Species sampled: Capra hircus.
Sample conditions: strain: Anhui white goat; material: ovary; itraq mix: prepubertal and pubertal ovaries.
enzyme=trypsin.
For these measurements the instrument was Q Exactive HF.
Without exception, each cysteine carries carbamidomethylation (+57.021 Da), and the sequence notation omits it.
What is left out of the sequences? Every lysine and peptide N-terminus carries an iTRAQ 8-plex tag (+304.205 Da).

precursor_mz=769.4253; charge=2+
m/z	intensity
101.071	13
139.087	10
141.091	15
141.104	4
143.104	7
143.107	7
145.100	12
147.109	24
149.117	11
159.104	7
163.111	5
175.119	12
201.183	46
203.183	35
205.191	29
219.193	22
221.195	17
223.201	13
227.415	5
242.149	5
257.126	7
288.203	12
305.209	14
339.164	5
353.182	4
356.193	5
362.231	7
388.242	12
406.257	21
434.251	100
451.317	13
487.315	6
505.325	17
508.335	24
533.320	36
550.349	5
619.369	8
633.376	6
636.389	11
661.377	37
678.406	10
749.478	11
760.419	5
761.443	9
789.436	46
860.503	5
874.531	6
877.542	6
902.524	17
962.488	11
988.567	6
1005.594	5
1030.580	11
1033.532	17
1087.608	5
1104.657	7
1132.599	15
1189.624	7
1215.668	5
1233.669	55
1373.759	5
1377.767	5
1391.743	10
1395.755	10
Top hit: TVASATTANEIR [0.90]
Modifications: only the fixed ones
Elemental formula: C57[13C]7H112N19[15N]O23
Calculated monoisotopic mass: 1536.8414 Da
Intensity explained: 12%
Protein: RALBP1 associated Eps domain containing 1 (REPS1, A0A452FPD2)
Organism: Capra hircus
Explained peaks:
  406.257 b1
  505.325 b2
  1033.532 y10
  1132.599 y11
  175.119 y1
  288.203 y2
  962.488 y9
  487.315 b2-H2O
  760.419 prec-H2O(2+)
Likely co-fragmented peptide: EVQQLQGK/2 at m/z 769.46, with y1 451.317, b2 533.320, b3 661.377, y4 749.478, b4 789.436, y5 877.542, b5 902.524, y6 1005.594, b6 1030.580, b7 1087.608